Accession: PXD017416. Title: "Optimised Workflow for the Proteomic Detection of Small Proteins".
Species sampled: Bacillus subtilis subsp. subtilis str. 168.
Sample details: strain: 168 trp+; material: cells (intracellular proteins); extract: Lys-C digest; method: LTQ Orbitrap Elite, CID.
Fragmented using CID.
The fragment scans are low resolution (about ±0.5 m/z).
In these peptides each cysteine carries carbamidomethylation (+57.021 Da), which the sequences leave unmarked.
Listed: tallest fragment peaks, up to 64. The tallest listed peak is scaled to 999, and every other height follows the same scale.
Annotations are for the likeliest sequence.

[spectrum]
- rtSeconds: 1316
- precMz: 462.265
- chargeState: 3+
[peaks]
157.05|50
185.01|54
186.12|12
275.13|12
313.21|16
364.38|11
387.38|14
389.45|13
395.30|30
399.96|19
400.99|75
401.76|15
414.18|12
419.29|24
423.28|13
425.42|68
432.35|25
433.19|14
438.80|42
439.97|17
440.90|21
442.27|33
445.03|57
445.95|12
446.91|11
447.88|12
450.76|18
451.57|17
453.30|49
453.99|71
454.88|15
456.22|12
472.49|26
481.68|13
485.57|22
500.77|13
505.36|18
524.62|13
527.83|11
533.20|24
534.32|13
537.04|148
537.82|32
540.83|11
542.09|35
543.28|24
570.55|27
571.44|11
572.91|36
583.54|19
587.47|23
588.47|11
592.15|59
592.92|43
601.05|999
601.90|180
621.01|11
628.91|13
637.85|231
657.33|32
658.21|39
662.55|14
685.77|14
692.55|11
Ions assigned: y5 587.47; y6 658.21; y8^2 472.49; y9^2 537.04; y10^2 601.05; y11^2 657.33; b2 185.01; b4 442.27; y5+i 588.47
Proposed sequence: ALQERQ(deam)AELVVK
ID confidence: probable
Could also be: nothing close
Theoretical neutral mass: 1383.7722 Da
Cleavages seen: 6 of 11
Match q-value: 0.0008
From protein: Trigger factor (tig, P80698)
Position in protein: 144-155
Taxon: Bacillus subtilis
Measured neutral mass: 1383.773 Da
Residues the ladder does not order: R5-Q6, E8-K12